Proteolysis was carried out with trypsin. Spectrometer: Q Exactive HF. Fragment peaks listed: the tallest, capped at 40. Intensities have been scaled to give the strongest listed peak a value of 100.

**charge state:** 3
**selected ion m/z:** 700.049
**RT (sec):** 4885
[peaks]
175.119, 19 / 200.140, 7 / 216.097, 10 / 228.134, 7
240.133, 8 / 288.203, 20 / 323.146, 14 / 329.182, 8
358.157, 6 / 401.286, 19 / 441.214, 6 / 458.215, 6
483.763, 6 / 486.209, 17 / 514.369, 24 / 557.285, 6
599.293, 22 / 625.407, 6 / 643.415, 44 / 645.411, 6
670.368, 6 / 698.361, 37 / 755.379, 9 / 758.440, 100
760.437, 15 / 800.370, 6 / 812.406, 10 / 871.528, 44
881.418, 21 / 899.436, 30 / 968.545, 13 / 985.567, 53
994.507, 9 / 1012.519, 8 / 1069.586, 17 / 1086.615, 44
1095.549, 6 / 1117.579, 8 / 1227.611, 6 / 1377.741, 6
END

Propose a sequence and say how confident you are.
- GQHYLVGGSLTNLDELILR, firm

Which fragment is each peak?
175.119 -> y1, 200.140 -> int(NL-CO), 216.097 -> int(TN), 228.134 -> int(NL), 288.203 -> y2, 323.146 -> b3, 329.182 -> int(LTN), 401.286 -> y3, 441.214 -> b9-H2O++, 458.215 -> a4, 486.209 -> b4, 514.369 -> y4, 557.285 -> b11++, 599.293 -> b5, 625.407 -> y5-H2O, 643.415 -> y5, 670.368 -> a6, 698.361 -> b6, 755.379 -> b7, 758.440 -> y6, 812.406 -> b8, 871.528 -> y7, 881.418 -> b9-H2O, 899.436 -> b9, 968.545 -> y8-NH3, 985.567 -> y8, 994.507 -> b10-H2O, 1012.519 -> b10, 1069.586 -> y9-NH3, 1086.615 -> y9, 1095.549 -> b11-H2O, 1227.611 -> b12

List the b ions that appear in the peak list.
b3, b4, b5, b6, b7, b8, b9, b10, b11 and b12.

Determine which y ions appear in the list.
y1, y2, y3, y4, y5, y6, y7, y8 and y9.

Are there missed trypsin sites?
No, none.

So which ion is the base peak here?
That's y6 at m/z 758.440, in other words the last 6 residues (DELILR), charge 1+.